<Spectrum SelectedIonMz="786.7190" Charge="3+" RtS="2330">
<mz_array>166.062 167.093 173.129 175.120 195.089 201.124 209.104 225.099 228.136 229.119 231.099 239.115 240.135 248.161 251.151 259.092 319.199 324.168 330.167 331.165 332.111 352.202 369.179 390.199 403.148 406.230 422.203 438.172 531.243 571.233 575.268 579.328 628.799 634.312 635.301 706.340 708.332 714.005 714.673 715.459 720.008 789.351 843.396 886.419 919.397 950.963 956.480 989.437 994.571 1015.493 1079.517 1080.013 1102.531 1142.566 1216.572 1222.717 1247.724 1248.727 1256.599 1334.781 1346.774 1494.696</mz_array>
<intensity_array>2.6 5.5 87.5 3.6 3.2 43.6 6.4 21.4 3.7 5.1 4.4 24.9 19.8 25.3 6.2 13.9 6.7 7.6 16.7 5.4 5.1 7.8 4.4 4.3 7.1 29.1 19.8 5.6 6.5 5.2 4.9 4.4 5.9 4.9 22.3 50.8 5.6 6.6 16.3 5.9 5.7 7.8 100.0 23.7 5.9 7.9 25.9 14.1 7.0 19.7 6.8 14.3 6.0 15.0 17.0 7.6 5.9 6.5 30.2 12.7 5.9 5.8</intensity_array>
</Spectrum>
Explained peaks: 248.161 -> y2; 319.199 -> y3; 406.230 -> y4; 635.301 -> y6; 706.340 -> y7; 843.396 -> y8; 422.203 -> y8^2; 956.480 -> y9; 1142.566 -> y10; 1256.599 -> y11; 628.799 -> y11^2; 886.419 -> y16^2; 1079.517 -> y19^2; 720.008 -> y19^3; 201.124 -> b2; 330.167 -> b3; 989.437 -> b9; 1102.531 -> b10; 1216.572 -> b11; 173.129 -> a2; 209.104 -> internal HA; 228.136 -> internal IN; 229.119 -> internal VE; 231.099 -> internal EE-CO; 251.151 -> internal LH; 259.092 -> internal EE; 331.165 -> internal KSD; 332.111 -> internal SDE; 403.148 -> internal SDEA; 438.172 -> internal HAND; 1080.013 -> y19^2 M+1
Suggested sequence: TVEEKSDEAINWLHANDSATK [99%]
Modifications: none; Mass error: +9.2 ppm; Bonds covered: 13 of 20; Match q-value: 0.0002; Protein's organism: Dictyostelium discoideum

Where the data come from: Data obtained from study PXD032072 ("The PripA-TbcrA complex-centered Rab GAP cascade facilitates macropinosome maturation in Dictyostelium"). The analysed material came from Dictyostelium discoideum. The peptides result from digestion with trypsin. Which instrument and fragmentation? Q Exactive and HCD.